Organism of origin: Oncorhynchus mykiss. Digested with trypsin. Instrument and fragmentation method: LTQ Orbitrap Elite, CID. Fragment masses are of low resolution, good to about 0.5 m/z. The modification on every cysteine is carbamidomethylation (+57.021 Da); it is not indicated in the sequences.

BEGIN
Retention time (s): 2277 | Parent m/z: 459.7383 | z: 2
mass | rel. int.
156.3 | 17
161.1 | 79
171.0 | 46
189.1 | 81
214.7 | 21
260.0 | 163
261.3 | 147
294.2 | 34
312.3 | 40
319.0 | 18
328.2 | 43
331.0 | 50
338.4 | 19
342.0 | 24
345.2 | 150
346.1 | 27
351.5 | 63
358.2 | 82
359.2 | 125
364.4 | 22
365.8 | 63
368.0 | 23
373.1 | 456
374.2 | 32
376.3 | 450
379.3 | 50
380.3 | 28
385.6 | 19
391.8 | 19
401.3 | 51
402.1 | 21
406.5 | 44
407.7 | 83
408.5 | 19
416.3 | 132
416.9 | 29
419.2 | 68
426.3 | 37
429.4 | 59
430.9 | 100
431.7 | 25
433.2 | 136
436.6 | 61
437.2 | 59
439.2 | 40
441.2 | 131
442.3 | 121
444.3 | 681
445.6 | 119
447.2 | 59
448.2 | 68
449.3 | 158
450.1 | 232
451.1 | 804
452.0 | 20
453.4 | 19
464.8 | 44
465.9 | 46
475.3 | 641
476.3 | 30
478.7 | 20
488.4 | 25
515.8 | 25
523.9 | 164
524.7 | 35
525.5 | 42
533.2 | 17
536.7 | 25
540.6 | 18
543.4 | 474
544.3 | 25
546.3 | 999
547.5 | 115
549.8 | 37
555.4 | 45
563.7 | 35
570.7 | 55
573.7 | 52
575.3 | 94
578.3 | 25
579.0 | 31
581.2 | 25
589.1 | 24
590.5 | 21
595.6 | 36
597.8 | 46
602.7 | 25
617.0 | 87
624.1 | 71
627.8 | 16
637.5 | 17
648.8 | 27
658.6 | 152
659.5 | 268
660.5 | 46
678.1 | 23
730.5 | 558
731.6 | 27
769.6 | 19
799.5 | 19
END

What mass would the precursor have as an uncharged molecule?
In daltons, 917.462, from (m/z − 1.00728) × 2.

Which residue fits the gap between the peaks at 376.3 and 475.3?
The interval measures 99.0 and matches valine (V), residue mass 99.1.

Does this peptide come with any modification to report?
No.

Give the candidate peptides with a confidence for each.
GMALAVDNK
Match confidence: 99%

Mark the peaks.
161.1 -> a2+, 171.0 -> b2-H2O+, 189.1 -> b2+, 261.3 -> y2+, 358.2 -> y3-H2O+, 359.2 -> y3-NH3+, 373.1 -> b4+, 374.2 -> b4+ M+1, 376.3 -> y3+, 416.3 -> a5+, 426.3 -> b5-H2O+, 444.3 -> b5+, 451.1 -> prec-H2O++, 475.3 -> y4+, 476.3 -> y4+ M+1, 543.4 -> b6+, 544.3 -> b6+ M+1, 546.3 -> y5+, 659.5 -> y6+, 660.5 -> y6+ M+1, 730.5 -> y7+, 731.6 -> y7+ M+1

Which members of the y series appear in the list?
y2, y3, y4, y5, y6 and y7.

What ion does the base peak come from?
m/z 546.3 is y5+: the last 5 residues (AVDNK), charge 1+.

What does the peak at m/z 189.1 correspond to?
The annotation at m/z 189.1 is b2+, which stands for the first 2 residues (GM), charge 1+.

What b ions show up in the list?
b2, b4, b5 and b6.